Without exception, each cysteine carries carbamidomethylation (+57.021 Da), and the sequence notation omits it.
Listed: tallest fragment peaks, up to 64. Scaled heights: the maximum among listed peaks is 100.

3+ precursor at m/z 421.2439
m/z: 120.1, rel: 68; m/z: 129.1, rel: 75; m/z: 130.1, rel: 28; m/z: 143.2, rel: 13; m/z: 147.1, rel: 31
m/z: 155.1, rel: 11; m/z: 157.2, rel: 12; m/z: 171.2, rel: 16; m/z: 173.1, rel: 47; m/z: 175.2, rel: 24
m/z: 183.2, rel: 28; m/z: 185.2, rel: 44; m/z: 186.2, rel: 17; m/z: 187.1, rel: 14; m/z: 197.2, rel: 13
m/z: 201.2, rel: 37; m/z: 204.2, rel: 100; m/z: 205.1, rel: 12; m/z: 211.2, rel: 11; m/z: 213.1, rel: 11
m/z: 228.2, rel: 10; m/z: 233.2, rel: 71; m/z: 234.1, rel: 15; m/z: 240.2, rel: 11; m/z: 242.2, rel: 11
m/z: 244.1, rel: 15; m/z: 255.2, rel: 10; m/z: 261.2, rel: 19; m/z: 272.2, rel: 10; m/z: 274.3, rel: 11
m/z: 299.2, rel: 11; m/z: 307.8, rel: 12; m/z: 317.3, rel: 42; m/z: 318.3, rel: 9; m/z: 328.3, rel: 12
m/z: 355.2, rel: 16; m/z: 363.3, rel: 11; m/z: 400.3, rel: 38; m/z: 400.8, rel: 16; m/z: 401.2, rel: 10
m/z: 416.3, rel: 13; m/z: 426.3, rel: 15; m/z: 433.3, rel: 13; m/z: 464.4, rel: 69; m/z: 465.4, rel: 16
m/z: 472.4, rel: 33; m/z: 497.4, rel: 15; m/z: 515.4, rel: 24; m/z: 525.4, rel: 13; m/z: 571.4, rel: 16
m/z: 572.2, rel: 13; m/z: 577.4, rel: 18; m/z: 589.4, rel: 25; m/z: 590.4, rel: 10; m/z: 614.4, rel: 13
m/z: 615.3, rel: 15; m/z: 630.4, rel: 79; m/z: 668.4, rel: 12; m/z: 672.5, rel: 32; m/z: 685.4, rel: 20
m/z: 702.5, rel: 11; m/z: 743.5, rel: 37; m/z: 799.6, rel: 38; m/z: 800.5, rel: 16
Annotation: 120.1 is immonium F, 129.1 is y1-H2O, 147.1 is y1, 204.2 is y2, 242.2 is b2, 307.8 is b5^2, 317.3 is y3, 464.4 is y4, 465.4 is y4 13C, 577.4 is y5, 614.4 is b5, 685.4 is b6
Likeliest peptide: LKEQDAIFIGK
Estimated confidence: 99%
Mods: none; Elemental formula: C58H96N14O17; Calculated monoisotopic mass: 1260.7078 Da; Precursor error: +1.6 ppm; Matched intensity: 31%; Bonds covered: 7 of 10; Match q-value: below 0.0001; Order not shown by the fragments: L1-K2, E3-D5

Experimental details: The sample was taken from Nitrosopumilus maritimus SCM1. The study asks how growth temperature and iron availability interact to shape iron requirements and iron use efficiency in the marine ammonia-oxidizing archaeon Nitrosopumilus maritimus SCM1. Cultures were grown at 23, 27 and 32 °C under low-iron (250 nM) and high-iron (1.25 µM) conditions, and whole-cell proteomes were compared. Recorded for this sample: strain: SCM1; material: whole cells; medium: trace metal clean medium with 1 mM ammonia. The sample was digested using trypsin. Mass spectrometer: Orbitrap Fusion. Fragment masses are of low resolution, good to about 0.5 m/z.